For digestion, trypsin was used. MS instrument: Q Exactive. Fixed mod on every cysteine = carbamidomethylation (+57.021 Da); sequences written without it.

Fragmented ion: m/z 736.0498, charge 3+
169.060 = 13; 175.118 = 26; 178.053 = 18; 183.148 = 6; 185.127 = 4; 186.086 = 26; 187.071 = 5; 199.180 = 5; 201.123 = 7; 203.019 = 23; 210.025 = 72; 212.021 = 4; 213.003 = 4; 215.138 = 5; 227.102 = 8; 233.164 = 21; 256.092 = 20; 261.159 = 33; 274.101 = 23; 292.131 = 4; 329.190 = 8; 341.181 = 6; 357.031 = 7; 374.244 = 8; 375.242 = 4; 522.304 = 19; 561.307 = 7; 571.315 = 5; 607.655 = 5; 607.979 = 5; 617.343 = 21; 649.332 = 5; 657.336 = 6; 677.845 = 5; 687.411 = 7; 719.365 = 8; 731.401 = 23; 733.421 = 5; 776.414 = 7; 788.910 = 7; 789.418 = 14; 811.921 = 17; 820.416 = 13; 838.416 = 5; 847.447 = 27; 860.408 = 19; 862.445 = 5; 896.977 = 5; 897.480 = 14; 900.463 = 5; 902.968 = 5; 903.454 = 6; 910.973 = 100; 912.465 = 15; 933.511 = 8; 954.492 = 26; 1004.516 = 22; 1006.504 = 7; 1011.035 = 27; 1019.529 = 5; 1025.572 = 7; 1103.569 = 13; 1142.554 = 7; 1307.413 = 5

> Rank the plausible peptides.
1) GQIDVAAAYRDLLTASSEVAR: 0.90

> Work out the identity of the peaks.
mz,ion
169.060,b2-NH3
175.118,y1
186.086,b2
561.307,y5
719.365,y7
776.414,y14++
811.921,y15++
820.416,y8
847.447,y16++
896.977,y17++
933.511,y9
954.492,y18++
1011.035,y19++
1103.569,precursor++
1142.554,b11-H2O

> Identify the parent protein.
Histidine ammonia-lyase (hutH, Q9HU85), residues 248 to 268.

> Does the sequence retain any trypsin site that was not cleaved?
1; cleavage was missed after R10.